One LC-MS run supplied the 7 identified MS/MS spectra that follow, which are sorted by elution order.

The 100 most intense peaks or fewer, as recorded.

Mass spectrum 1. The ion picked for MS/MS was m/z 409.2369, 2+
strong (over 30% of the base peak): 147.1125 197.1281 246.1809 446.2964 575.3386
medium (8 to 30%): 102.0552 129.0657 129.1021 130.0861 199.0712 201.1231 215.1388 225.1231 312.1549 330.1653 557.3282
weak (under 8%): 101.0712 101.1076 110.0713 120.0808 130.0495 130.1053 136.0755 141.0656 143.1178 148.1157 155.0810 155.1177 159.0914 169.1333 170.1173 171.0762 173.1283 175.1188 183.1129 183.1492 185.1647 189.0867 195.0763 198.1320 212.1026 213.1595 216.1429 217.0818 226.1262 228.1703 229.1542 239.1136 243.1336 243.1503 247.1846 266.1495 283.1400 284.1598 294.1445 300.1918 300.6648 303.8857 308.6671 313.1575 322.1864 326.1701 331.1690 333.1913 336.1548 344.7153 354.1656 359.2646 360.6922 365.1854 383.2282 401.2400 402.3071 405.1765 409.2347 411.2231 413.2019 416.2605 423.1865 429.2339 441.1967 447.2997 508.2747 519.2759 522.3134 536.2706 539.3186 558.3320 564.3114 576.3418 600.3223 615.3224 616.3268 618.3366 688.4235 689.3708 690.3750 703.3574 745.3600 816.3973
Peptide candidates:
* EIESIVK - 0.99
Modifications: none
Monoisotopic mass: 816.4593 Da
Error: -0.0 ppm
Matched intensity: 65%
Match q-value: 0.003
Precursor neutral mass: 816.459 Da
Annotated peaks:
- 101.1076: imm. K
- 102.0552: a1
- 129.1021: y1-H2O
- 130.0861: y1-NH3
- 130.1053: y1-H2O M+1
- 147.1125: y1
- 148.1157: y1 M+1
- 173.1283: int(SI-CO)
- 183.1129: int(SI-H2O)
- 185.1647: int(IV-CO)
- 189.0867: int(ES-CO)
- 199.0712: int(ES-H2O)
- 201.1231: int(SI)
- 213.1595: int(IV)
- 215.1388: a2
- 216.1429: a2 M+1
- 217.0818: int(ES)
- 225.1231: b2-H2O
- 226.1262: b2-H2O M+1
- 228.1703: y2-H2O
- 229.1542: y2-NH3
- 243.1336: b2
- 246.1809: y2
- 247.1846: y2 M+1
- 300.1918: int(SIV)
- 312.1549: int(IES-H2O)
- 313.1575: int(IES-H2O) M+1
- 330.1653: int(IES)
- 331.1690: int(IES) M+1
- 344.7153: y6^2
- 354.1656: b3-H2O
- 359.2646: y3
- 409.2347: p^2
- 429.2339: int(ESIV)
- 441.1967: b4-H2O
- 446.2964: y4
- 447.2997: y4 M+1
- 557.3282: y5-H2O
- 558.3320: y5-H2O M+1
- 575.3386: y5
- 576.3418: y5 M+1
- 688.4235: y6

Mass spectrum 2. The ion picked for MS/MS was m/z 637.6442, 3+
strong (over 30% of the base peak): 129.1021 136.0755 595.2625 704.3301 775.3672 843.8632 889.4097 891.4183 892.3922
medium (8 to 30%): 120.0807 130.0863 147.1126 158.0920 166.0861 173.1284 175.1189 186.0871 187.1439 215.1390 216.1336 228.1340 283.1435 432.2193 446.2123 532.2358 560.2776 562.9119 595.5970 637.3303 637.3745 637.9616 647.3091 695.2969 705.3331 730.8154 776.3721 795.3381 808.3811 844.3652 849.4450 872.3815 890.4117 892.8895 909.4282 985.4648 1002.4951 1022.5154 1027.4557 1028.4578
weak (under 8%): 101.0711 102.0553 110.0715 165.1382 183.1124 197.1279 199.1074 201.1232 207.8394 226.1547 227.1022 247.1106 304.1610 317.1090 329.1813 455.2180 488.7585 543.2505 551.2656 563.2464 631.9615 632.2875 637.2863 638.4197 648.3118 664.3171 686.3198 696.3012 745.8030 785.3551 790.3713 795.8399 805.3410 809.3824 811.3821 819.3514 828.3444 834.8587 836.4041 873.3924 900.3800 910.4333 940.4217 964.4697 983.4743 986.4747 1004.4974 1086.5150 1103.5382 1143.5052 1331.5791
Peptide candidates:
* SKSNDYLTLNAGSQQER - 0.98
Modifications: none
Monoisotopic mass: 1909.9130 Da
Error: -1.2 ppm
Matched intensity: 54%
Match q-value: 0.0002
Precursor neutral mass: 1909.911 Da
Annotated peaks:
- 101.0711: imm. Q
- 102.0553: imm. E
- 136.0755: imm. Y
- 158.0920: y1-NH3
- 175.1189: y1
- 186.0871: int(NA)
- 187.1439: int(LT-CO)
- 197.1279: int(LT-H2O)
- 199.1074: b2-NH3
- 215.1390: int(LT)
- 216.1336: b2
- 228.1340: int(LN)
- 304.1610: y2
- 317.1090: int(SND)
- 329.1813: int(TLN)
- 432.2193: y3
- 446.2123: b8-H2O^2
- 455.2180: b8^2
- 532.2358: b5
- 543.2505: y4-NH3
- 560.2776: y4
- 631.9615: p-NH3^3
- 647.3091: y5
- 648.3118: y5 M+1
- 686.3198: y6-H2O
- 695.2969: b6
- 696.3012: b6 M+1
- 704.3301: y6
- 705.3331: y6 M+1
- 775.3672: y7
- 776.3721: y7 M+1
- 790.3713: b7-H2O
- 808.3811: b7
- 809.3824: b7 M+1
- 872.3815: y8-NH3
- 873.3924: y8-NH3 M+1
- 889.4097: y8
- 890.4117: y8 M+1
- 891.4183: b8-H2O
- 909.4282: b8
- 910.4333: b8 M+1
- 985.4648: y9-NH3
- 986.4747: y9-NH3 M+1
- 1002.4951: y9
- 1004.4974: b9-H2O
- 1022.5154: b9
- 1086.5150: y10-NH3
- 1103.5382: y10

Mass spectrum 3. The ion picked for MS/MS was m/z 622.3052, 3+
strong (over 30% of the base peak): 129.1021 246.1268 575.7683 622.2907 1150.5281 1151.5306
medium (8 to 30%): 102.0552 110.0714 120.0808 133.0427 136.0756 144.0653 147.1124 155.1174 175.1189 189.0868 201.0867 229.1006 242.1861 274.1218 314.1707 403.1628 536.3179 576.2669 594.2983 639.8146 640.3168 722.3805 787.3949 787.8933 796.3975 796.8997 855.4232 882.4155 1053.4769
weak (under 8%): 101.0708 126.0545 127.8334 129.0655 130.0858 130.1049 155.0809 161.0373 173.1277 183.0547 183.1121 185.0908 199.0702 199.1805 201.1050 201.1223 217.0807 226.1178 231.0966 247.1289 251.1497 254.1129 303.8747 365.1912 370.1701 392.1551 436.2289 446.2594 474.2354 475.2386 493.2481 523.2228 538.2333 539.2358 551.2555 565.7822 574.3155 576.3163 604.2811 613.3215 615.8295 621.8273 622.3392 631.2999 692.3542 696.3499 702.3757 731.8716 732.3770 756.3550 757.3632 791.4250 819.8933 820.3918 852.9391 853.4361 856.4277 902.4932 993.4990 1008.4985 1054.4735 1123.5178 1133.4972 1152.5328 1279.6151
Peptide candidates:
* C(cam)LEALKPGNC(cam)GEYVVR - 0.99
Modifications: carbamidomethylation on C1 and carbamidomethylation on C10
Monoisotopic mass: 1863.8971 Da
Error: -1.8 ppm
Matched intensity: 54%
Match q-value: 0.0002
Precursor neutral mass: 1863.894 Da
Annotated peaks:
- 102.0552: imm. E
- 133.0427: a1
- 136.0756: imm. Y
- 155.0809: int(PG)
- 175.1189: y1
- 201.0867: int(EA)
- 242.1861: int(LK)
- 246.1268: a2
- 247.1289: a2 M+1
- 274.1218: b2
- 314.1707: int(LEA)
- 403.1628: b3
- 536.3179: y4
- 575.7683: y10^2
- 576.2669: y10^2 M+1
- 631.2999: y11-NH3^2
- 639.8146: y11^2
- 640.3168: y11^2 M+1
- 722.3805: y6
- 731.8716: y13^2
- 732.3770: y13^2 M+1
- 787.3949: y14-H2O^2
- 787.8933: y14-H2O^2 M+1
- 796.3975: y14^2
- 796.8997: y14^2 M+1
- 852.9391: y15^2
- 853.4361: y15^2 M+1
- 882.4155: y7
- 1053.4769: y9
- 1054.4735: y9 M+1
- 1133.4972: y10-NH3
- 1150.5281: y10
- 1151.5306: y10 M+1
- 1152.5328: y10 M+2

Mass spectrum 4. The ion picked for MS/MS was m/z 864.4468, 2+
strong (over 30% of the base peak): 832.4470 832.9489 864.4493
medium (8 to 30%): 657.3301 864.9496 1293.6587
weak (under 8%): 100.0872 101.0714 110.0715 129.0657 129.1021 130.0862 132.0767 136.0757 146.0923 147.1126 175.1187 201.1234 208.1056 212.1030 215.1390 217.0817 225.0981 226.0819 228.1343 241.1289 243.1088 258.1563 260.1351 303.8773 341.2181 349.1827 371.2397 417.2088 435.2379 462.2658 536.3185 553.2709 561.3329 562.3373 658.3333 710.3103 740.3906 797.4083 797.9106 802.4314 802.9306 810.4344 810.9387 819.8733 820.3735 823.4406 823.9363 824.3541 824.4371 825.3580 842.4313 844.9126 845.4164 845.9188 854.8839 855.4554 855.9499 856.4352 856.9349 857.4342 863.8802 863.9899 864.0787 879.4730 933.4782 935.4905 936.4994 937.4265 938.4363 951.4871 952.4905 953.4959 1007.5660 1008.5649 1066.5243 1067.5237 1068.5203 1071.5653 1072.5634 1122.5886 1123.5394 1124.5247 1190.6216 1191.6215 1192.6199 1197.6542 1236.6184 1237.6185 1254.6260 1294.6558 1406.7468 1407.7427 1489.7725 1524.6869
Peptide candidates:
* TRANVDKVFFDLM(ox)R - 0.90
Modifications: oxidation on M13
Monoisotopic mass: 1726.8825 Da
Error: -2.0 ppm
Matched intensity: 68%
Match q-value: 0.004
Precursor neutral mass: 1726.879 Da
Annotated peaks:
- 175.1187: y1
- 241.1289: b2-NH3
- 258.1563: b2
- 371.2397: y3-CH4SO
- 435.2379: y3
- 657.3301: b6
- 658.3333: b6 M+1
- 832.4470: p-CH4SO^2
- 832.9489: p-CH4SO^2 M+1
- 864.4493: p^2
- 864.9496: p^2 M+1
- 879.4730: y7-CH4SO
- 1007.5660: y8-CH4SO
- 1008.5649: y8-CH4SO M+1
- 1071.5653: y8
- 1072.5634: y8 M+1
- 1122.5886: y9-CH4SO
- 1293.6587: b11
- 1294.6558: b11 M+1
- 1406.7468: b12
- 1407.7427: b12 M+1
- 1489.7725: b13-CH4SO

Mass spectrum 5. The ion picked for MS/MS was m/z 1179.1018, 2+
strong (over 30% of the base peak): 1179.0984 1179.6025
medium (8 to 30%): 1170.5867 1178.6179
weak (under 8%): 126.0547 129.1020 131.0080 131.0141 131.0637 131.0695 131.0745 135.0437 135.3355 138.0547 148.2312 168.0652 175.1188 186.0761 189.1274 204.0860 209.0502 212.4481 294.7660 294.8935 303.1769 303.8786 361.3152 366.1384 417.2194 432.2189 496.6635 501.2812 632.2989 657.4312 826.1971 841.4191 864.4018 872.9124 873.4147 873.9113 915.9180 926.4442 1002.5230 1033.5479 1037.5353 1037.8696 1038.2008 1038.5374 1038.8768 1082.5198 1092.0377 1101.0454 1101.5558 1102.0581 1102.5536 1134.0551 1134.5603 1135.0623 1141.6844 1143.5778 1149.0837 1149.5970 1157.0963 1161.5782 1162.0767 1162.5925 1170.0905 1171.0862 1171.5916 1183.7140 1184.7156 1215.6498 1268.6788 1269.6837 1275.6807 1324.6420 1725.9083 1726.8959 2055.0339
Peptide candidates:
* RLQQHIQELEAHLEAEEGAR - 0.90
Modifications: none
Monoisotopic mass: 2356.1884 Da
Error: +0.3 ppm
Matched intensity: 79%
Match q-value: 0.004
Precursor neutral mass: 2356.189 Da
Annotated peaks:
- 175.1188: y1
- 303.1769: y3
- 432.2189: y4
- 632.2989: y6
- 1033.5479: b8
- 1082.5198: y10
- 1092.0377: b19^2
- 1101.0454: y19^2
- 1101.5558: y19^2 M+1
- 1102.0581: y19^2 M+2
- 1170.0905: p-H2O^2
- 1170.5867: p-NH3^2
- 1171.0862: p-NH3^2 M+1
- 1171.5916: p-NH3^2 M+2
- 1179.0984: p^2
- 1179.6025: p^2 M+1
- 1275.6807: b10
- 1324.6420: y12
- 1725.9083: b14
- 2055.0339: b17

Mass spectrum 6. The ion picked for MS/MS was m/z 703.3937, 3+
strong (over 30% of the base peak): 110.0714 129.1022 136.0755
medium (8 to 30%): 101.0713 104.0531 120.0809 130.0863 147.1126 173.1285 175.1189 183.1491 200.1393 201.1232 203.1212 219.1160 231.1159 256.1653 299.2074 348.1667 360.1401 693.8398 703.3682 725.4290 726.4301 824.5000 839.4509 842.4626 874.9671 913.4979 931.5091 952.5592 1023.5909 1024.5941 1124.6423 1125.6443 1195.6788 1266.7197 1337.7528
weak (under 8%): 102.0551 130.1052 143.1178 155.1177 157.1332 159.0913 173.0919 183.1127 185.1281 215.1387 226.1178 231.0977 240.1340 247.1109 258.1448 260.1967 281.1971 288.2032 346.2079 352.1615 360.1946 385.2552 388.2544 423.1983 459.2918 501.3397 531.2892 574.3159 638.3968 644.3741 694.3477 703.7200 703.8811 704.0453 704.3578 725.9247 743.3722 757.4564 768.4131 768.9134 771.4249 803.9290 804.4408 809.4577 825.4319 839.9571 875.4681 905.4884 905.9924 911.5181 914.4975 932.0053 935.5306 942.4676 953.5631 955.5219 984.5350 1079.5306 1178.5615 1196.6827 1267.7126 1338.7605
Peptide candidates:
* AKVTEELAAATAQVSHLQLK - 0.99
Modifications: none
Monoisotopic mass: 2107.1637 Da
Error: -2.1 ppm
Matched intensity: 54%
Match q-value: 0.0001
Precursor neutral mass: 2107.159 Da
Annotated peaks:
- 101.0713: imm. Q
- 102.0551: imm. E
- 110.0714: imm. H
- 129.1022: y1-H2O
- 130.0863: y1-NH3
- 130.1052: y1-H2O M+1
- 147.1126: y1
- 183.1127: b2-NH3
- 200.1393: b2
- 256.1653: int(LAA)
- 260.1967: y2
- 281.1971: b3-H2O
- 299.2074: b3
- 360.1401: int(TEE)
- 388.2544: y3
- 501.3397: y4
- 638.3968: y5
- 725.4290: y6
- 726.4301: y6 M+1
- 771.4249: b7
- 824.5000: y7
- 825.4319: b8-NH3
- 842.4626: b8
- 905.4884: y17^2
- 905.9924: y17^2 M+1
- 913.4979: b9
- 914.4975: b9 M+1
- 935.5306: y8-NH3
- 952.5592: y8
- 953.5631: y8 M+1
- 984.5350: b10
- 1023.5909: y9
- 1024.5941: y9 M+1
- 1124.6423: y10
- 1125.6443: y10 M+1
- 1195.6788: y11
- 1196.6827: y11 M+1
- 1266.7197: y12
- 1267.7126: y12 M+1
- 1337.7528: y13
- 1338.7605: y13 M+1

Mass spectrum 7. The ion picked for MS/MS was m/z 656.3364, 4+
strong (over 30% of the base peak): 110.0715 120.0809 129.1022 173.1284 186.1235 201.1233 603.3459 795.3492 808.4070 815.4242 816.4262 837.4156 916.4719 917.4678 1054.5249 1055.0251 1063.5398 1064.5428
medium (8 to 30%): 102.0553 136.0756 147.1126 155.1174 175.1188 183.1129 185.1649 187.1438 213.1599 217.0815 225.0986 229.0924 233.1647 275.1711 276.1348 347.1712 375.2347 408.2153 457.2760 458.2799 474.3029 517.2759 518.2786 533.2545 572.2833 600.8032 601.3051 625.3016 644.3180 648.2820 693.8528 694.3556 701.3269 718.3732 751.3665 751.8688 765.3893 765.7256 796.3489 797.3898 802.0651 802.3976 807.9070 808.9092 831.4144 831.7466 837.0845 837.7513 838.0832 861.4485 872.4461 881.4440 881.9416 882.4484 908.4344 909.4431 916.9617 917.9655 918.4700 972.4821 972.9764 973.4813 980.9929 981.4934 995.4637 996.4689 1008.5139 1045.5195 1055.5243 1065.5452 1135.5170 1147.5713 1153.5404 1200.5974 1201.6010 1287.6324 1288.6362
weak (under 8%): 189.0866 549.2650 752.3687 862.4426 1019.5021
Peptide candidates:
* LSEGKFQAFLDVSHFTPDEVTVR - 0.99
Modifications: none
Monoisotopic mass: 2621.3126 Da
Error: +1.5 ppm
Matched intensity: 71%
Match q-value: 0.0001
Precursor neutral mass: 2621.316 Da
Annotated peaks:
- 102.0553: imm. E
- 110.0715: imm. H
- 120.0809: imm. F
- 173.1284: a2
- 175.1188: y1
- 183.1129: b2-H2O
- 186.1235: int(GK)
- 189.0866: int(SE-CO)
- 201.1233: b2
- 217.0815: int(SE)
- 225.0986: int(SH)
- 276.1348: int(FQ)
- 347.1712: int(FQA)
- 375.2347: y3
- 408.2153: y7^2
- 457.2760: y4-NH3
- 474.3029: y4
- 600.8032: y10^2
- 601.3051: y10^2 M+1
- 603.3459: y5
- 644.3180: y11^2
- 693.8528: y12^2
- 694.3556: y12^2 M+1
- 718.3732: y6
- 751.3665: y13^2
- 751.8688: y13^2 M+1
- 752.3687: y13^2 M+2
- 807.9070: y14^2
- 808.4070: y14^2 M+1
- 808.9092: y14^2 M+2
- 815.4242: y7
- 816.4262: y7 M+1
- 837.0845: y22^3
- 837.4156: y22^3 M+1
- 837.7513: y22^3 M+2
- 838.0832: y22^3 M+3
- 861.4485: b8
- 872.4461: y15-H2O^2
- 881.4440: y15^2
- 881.9416: y15^2 M+1
- 882.4484: y15^2 M+2
- 916.4719: y8
- 916.9617: y16^2
- 917.4678: y8 M+1
- 918.4700: y8 M+2
- 972.4821: y17-NH3^2
- 972.9764: y17-NH3^2 M+1
- 973.4813: y17-NH3^2 M+2
- 980.9929: y17^2
- 981.4934: y17^2 M+1
- 1008.5139: b9
- 1054.5249: y18^2
- 1055.0251: y18^2 M+1
- 1055.5243: y18^2 M+2
- 1063.5398: y9
- 1064.5428: y9 M+1
- 1065.5452: y9 M+2
- 1200.5974: y10
- 1201.6010: y10 M+1
- 1287.6324: y11
- 1288.6362: y11 M+1

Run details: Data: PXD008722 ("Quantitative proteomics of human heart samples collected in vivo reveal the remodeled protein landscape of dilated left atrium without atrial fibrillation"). The material is from Homo sapiens. Conditions of this sample: material: right atrium biopsy; clinical group: mitral valve regurgitation; fraction: 4. Protease for the digest: trypsin. The peptide ions were fragmented by HCD; the mass spectrometer was Q Exactive.